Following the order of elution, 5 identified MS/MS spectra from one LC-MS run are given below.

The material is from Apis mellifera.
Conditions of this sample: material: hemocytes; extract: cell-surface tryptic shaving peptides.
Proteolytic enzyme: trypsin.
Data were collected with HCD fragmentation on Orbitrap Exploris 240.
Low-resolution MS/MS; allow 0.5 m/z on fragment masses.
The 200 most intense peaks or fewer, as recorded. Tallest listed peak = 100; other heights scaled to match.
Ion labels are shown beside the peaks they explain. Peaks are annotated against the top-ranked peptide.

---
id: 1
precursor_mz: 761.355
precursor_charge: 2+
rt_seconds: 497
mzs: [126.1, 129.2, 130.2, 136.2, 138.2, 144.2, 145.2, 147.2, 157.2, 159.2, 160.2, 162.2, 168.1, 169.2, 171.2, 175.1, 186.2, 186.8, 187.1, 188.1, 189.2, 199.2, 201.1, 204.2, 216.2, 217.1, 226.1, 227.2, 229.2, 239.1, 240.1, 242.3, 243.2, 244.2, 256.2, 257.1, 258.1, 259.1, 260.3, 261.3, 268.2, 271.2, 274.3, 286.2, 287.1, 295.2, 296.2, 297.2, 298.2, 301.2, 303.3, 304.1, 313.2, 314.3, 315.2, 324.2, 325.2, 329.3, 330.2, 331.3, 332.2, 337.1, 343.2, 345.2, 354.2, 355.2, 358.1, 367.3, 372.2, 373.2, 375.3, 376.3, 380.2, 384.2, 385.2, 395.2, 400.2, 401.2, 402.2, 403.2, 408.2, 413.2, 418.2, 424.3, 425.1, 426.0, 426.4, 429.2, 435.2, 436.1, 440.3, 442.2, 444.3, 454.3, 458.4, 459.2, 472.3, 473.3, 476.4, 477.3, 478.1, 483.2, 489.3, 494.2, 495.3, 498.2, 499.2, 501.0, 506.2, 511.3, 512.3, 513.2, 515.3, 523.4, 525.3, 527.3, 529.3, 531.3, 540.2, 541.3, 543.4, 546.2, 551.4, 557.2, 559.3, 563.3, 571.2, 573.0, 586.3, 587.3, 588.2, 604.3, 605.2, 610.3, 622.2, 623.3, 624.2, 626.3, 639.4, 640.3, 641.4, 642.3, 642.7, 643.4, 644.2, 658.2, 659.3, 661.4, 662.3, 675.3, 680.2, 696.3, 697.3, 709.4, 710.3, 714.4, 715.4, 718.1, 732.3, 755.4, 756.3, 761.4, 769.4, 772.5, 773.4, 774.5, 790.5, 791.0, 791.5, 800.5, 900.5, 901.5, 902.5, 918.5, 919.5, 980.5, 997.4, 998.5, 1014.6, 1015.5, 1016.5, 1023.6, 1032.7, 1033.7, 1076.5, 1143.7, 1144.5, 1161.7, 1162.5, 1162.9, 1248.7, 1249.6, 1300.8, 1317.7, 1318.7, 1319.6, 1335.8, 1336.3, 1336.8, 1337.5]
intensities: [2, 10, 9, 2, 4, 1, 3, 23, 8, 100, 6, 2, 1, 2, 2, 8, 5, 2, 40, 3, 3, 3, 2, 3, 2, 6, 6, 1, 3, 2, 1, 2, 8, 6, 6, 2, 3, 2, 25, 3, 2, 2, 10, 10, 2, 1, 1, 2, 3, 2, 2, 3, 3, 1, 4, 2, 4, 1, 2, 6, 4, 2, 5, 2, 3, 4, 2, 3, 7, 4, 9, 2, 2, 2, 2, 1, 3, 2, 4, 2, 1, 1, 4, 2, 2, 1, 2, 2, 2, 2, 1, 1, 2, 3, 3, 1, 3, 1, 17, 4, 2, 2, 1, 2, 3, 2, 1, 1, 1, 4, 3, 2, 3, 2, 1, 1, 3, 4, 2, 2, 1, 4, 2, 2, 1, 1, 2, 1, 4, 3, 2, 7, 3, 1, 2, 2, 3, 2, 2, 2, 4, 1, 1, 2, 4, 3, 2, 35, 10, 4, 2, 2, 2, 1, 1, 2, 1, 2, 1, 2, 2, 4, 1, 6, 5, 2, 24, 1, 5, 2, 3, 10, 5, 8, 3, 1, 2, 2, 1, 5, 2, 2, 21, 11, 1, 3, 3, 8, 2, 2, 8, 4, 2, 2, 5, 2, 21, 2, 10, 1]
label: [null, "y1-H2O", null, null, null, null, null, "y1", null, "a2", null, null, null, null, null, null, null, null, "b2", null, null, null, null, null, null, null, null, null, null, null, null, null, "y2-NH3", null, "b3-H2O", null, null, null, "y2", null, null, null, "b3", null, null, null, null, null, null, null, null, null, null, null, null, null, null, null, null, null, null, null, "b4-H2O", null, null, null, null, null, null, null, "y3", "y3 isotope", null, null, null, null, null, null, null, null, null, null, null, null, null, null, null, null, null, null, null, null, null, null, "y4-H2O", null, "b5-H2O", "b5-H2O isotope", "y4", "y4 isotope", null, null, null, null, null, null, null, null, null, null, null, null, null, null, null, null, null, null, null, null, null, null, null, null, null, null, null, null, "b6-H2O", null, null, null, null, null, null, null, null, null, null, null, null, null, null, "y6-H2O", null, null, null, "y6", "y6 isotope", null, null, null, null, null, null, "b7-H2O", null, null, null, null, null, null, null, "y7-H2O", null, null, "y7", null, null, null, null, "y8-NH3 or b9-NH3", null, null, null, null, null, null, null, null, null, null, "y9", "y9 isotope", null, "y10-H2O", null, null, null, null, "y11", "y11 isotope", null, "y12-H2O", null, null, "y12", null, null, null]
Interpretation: SVSSENQEGQTDIK, 0.99
Formula: C60H100N18O28; Calculated monoisotopic mass: 1520.6954 Da

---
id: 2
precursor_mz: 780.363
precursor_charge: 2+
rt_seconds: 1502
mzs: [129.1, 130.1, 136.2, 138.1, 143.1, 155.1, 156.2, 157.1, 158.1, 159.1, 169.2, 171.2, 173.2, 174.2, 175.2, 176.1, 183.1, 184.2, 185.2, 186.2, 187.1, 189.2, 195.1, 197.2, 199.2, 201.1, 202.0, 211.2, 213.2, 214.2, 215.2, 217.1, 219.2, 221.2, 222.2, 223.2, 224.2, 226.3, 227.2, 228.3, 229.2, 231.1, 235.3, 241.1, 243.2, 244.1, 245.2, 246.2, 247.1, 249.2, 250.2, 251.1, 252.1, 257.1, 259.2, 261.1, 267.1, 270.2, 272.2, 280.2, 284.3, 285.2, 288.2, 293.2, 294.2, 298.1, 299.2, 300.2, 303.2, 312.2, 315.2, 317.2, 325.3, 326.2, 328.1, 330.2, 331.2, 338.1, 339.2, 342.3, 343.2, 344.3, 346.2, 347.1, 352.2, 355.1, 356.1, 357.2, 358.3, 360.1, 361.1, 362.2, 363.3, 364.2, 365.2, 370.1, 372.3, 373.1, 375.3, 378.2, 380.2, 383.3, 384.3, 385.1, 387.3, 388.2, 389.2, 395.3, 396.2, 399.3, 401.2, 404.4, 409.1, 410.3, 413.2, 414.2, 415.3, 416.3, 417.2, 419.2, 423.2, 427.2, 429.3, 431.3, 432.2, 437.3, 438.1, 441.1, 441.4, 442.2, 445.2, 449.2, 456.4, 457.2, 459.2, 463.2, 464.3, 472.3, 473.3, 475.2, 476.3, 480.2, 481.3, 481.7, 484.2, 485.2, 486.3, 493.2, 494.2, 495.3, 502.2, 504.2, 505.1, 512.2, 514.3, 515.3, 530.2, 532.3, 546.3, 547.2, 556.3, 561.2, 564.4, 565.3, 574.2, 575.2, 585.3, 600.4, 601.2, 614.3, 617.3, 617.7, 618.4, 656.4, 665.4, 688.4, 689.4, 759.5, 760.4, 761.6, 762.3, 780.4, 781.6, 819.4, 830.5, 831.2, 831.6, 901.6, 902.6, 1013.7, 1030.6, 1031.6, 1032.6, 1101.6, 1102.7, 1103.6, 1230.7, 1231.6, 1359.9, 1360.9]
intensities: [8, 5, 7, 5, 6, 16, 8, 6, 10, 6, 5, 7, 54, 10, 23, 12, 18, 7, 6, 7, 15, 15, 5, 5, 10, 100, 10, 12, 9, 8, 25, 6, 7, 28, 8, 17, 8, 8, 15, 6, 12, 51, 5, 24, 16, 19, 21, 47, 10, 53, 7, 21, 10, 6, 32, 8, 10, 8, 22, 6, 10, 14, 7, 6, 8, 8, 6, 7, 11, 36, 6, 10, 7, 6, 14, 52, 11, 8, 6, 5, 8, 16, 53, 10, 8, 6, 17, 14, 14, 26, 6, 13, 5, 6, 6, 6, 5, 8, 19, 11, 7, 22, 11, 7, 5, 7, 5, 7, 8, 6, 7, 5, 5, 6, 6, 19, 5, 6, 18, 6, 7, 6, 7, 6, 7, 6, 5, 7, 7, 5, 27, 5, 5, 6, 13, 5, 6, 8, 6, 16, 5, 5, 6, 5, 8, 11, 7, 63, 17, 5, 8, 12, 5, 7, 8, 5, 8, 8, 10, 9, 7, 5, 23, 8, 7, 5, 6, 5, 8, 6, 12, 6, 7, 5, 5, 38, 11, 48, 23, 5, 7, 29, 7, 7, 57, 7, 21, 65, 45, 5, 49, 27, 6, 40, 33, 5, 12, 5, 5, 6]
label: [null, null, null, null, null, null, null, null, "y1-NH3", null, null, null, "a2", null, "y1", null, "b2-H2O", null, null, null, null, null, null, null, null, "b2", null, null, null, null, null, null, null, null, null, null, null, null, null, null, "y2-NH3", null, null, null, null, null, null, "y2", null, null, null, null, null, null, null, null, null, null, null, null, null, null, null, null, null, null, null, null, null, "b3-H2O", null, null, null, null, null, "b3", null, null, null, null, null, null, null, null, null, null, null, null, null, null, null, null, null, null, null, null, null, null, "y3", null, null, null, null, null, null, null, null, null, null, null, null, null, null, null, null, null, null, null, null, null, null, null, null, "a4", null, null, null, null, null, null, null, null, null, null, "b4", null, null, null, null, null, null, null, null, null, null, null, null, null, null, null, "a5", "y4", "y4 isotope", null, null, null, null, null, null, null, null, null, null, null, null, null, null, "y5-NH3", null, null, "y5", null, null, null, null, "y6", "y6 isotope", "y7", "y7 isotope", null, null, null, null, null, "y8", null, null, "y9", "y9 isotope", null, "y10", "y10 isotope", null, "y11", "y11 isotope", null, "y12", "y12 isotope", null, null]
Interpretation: AEEEAEAAAALEEAR, 0.99
Formula: C63H102N18O28; Calculated monoisotopic mass: 1558.7111 Da

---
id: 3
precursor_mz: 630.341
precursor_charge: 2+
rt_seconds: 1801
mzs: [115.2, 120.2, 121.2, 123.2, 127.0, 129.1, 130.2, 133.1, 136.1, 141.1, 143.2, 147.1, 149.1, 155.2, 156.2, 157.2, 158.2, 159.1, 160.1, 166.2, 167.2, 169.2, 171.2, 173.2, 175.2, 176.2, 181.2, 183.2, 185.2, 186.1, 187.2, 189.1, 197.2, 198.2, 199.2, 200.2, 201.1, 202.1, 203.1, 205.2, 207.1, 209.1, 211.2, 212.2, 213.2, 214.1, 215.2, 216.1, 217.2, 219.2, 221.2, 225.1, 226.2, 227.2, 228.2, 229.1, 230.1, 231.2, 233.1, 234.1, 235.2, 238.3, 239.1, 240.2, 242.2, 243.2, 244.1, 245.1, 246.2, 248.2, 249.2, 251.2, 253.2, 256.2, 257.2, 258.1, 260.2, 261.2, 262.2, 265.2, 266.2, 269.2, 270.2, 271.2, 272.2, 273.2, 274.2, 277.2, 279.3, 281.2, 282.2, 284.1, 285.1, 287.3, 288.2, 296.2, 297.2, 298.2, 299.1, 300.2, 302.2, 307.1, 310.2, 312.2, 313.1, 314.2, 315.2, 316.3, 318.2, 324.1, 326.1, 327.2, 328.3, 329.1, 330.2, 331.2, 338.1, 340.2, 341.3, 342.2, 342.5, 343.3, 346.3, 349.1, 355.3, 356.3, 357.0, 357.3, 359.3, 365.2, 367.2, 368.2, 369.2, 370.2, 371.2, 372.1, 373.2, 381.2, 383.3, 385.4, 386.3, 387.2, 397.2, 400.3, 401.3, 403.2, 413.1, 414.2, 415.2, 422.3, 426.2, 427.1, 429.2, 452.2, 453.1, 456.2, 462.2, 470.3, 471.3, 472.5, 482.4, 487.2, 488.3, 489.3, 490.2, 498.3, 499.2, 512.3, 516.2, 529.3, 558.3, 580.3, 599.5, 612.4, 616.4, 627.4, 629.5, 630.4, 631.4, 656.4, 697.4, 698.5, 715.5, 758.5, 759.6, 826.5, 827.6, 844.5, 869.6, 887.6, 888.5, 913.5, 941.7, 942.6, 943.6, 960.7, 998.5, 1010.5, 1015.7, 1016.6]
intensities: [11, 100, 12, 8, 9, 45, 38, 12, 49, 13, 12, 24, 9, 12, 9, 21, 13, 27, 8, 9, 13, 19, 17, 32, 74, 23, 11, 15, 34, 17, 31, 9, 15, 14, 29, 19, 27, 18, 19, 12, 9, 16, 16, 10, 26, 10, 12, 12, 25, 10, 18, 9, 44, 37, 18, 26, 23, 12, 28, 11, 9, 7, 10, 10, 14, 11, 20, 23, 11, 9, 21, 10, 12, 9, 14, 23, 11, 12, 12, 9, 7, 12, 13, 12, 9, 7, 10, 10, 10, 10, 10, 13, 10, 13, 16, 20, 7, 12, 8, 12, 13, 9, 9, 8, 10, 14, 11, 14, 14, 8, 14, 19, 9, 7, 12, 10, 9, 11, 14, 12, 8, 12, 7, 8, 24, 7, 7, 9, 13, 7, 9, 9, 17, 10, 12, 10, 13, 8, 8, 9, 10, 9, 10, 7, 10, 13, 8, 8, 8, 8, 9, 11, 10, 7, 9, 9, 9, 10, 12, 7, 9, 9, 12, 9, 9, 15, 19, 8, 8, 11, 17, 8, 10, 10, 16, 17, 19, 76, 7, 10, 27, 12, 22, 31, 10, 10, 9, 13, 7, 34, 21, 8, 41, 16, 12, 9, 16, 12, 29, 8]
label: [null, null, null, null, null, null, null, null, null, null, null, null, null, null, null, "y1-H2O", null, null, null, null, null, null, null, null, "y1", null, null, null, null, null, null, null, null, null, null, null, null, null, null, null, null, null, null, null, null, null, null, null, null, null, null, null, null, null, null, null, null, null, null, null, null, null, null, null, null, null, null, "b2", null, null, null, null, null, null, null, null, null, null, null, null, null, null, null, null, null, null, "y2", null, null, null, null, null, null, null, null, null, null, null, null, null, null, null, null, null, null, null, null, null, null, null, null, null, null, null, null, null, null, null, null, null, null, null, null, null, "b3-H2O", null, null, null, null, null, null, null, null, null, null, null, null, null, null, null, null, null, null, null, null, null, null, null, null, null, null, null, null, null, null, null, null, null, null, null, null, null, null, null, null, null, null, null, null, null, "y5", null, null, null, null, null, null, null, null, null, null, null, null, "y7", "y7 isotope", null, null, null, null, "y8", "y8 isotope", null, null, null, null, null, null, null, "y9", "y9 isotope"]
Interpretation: FPQESLANVVR, 0.99
Formula: C56H90N16O17; Calculated monoisotopic mass: 1258.6670 Da

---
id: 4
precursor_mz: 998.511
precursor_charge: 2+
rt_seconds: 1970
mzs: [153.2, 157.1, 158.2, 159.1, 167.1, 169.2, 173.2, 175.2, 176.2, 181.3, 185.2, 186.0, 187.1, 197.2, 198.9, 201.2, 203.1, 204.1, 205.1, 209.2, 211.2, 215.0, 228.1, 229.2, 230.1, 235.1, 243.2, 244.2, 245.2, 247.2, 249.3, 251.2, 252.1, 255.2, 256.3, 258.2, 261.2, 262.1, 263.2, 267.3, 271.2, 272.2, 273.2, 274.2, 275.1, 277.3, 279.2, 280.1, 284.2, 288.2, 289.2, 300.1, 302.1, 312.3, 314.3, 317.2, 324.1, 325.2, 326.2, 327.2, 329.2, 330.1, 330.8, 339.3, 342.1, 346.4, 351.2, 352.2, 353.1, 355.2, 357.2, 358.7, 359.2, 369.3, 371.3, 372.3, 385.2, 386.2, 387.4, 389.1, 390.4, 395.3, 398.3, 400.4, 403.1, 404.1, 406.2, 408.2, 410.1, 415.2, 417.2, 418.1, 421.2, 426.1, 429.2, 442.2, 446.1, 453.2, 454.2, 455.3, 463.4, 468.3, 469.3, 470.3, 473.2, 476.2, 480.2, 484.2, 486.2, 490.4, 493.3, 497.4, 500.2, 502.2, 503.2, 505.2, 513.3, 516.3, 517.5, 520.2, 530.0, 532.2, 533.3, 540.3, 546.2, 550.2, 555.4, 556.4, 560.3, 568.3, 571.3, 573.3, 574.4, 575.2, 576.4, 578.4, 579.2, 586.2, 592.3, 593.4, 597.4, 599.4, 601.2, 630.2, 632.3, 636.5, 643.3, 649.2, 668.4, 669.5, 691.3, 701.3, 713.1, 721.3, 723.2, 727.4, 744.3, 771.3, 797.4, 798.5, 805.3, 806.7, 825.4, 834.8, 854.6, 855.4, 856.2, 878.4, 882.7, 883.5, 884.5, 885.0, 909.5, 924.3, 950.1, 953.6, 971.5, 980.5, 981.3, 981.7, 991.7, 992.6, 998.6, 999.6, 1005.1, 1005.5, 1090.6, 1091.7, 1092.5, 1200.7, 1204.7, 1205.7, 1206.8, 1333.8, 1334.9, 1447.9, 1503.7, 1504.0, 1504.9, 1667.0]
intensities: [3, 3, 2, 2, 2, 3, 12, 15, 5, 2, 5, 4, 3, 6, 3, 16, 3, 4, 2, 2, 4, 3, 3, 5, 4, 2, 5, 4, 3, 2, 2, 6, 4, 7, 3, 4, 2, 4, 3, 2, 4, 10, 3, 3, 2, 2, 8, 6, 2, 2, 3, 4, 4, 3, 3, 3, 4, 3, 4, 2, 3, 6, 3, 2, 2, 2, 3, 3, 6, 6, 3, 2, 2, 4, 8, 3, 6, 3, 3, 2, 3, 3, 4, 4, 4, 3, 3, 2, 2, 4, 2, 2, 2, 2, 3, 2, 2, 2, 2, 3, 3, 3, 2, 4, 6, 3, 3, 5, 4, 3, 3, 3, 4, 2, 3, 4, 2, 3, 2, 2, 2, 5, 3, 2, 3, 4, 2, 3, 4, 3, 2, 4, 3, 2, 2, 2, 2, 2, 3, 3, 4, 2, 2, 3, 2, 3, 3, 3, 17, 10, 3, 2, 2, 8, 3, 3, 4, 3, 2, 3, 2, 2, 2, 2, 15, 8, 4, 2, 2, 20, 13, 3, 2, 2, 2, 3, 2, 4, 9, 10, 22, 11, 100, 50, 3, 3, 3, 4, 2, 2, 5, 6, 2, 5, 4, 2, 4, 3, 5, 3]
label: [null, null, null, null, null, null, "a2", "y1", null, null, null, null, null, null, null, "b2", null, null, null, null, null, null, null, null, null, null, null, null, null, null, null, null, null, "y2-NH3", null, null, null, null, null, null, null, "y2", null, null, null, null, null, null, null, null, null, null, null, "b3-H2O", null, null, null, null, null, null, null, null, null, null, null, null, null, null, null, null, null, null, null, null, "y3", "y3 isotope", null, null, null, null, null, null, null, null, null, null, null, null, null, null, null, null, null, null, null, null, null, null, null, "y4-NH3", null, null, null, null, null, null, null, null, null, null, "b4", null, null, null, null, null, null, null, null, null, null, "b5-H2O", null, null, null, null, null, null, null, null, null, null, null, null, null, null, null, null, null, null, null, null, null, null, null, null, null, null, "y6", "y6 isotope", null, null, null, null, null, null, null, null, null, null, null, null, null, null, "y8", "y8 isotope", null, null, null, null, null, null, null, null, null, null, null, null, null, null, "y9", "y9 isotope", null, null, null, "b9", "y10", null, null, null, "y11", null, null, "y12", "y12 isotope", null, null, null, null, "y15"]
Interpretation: SLEYGLENVHGEPVTVPR, 0.99
Formula: C88H138N24O29; Calculated monoisotopic mass: 1995.0062 Da

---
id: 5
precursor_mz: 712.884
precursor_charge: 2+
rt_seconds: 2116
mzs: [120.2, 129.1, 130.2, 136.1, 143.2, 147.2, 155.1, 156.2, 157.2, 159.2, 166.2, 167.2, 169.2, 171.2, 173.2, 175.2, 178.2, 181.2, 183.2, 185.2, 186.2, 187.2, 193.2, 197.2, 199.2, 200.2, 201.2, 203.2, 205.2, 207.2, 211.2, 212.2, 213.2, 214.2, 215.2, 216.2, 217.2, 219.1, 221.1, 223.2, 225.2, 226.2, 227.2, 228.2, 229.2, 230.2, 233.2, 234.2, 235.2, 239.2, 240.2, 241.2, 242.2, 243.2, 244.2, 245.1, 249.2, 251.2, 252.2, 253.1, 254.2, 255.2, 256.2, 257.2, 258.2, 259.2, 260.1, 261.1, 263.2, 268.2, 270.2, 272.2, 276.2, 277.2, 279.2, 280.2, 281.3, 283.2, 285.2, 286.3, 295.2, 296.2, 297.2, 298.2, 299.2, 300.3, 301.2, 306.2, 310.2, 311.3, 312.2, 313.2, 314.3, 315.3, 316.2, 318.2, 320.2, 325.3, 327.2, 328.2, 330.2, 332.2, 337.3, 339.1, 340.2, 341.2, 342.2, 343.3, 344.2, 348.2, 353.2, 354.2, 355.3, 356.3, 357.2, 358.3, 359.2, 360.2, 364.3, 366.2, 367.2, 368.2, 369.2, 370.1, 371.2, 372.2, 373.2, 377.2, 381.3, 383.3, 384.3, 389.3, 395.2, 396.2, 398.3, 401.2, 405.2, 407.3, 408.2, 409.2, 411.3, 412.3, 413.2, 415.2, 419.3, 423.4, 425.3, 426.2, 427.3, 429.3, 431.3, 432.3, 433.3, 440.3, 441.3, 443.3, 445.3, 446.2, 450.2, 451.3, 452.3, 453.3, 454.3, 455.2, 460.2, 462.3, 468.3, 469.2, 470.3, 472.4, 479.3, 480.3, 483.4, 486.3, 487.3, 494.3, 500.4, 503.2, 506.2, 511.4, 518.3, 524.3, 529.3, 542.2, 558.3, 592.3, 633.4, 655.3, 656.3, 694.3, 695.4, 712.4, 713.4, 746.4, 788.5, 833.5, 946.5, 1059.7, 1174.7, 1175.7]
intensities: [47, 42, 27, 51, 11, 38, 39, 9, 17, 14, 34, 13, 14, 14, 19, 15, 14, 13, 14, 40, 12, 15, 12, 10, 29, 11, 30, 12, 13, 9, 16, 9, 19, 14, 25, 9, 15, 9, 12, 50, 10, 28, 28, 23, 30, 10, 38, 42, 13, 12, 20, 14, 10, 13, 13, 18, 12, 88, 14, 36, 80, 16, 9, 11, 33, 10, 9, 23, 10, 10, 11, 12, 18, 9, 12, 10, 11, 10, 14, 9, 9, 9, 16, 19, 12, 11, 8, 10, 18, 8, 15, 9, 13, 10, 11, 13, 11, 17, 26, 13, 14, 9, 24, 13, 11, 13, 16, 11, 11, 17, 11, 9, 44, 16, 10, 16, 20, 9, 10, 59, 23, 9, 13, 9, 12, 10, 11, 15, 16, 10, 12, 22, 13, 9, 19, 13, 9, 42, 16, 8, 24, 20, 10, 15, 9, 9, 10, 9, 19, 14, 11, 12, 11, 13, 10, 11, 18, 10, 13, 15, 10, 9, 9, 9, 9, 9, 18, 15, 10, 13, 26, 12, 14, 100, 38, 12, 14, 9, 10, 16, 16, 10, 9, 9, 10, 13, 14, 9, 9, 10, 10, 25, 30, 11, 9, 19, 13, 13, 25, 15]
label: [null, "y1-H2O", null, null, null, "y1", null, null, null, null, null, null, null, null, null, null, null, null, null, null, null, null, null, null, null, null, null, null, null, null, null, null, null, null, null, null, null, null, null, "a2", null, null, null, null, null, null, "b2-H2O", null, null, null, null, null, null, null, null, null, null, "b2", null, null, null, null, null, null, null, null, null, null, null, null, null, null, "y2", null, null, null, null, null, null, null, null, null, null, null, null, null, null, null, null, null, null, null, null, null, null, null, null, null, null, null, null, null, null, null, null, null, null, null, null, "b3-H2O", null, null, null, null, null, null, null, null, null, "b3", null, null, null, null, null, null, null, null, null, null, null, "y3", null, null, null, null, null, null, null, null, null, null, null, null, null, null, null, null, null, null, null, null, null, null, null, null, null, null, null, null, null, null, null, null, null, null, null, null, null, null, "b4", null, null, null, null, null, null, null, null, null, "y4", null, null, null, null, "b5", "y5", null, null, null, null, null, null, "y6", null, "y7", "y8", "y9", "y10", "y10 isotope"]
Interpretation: LHDLLSIDEIEK, 0.99
Formula: C63H105N15O22; Calculated monoisotopic mass: 1423.7559 Da